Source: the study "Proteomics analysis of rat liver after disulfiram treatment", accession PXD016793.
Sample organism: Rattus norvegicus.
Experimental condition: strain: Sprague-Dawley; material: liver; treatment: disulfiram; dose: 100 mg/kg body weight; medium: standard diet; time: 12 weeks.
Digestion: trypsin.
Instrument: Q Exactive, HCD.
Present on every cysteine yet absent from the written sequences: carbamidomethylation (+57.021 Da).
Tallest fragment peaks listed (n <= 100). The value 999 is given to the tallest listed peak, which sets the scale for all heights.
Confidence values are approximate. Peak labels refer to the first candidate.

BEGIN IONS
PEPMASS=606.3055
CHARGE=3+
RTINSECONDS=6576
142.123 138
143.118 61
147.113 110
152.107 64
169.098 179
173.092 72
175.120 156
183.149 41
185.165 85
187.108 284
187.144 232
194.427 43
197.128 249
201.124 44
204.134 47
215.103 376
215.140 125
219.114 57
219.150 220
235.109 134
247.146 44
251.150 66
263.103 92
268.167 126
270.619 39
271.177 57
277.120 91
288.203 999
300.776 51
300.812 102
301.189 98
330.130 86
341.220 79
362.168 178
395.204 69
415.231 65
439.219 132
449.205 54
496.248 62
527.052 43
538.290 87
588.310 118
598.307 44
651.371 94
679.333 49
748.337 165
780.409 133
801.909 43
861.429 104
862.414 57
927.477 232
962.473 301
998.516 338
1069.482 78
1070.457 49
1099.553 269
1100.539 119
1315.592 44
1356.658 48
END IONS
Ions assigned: 175.120 is y1; 187.108 is a2; 215.103 is b2; 271.177 is y2-NH3; 288.203 is y2; 362.168 is b3; 395.204 is internal-SGLH; 449.205 is internal-DFVS; 588.310 is y6; 598.307 is y11-NH3²⁺; 679.333 is b13²⁺; 748.337 is y7; 801.909 is y15²⁺; 861.429 is y8; 962.473 is y9; 1356.658 is y13
Rank 1: VDFVSGLHTLCGAGDIR
P(correct): 99%
Formula: C78H125N23O25S; Calculated mass: 1815.8938 Da; Mass error: +0.5 ppm; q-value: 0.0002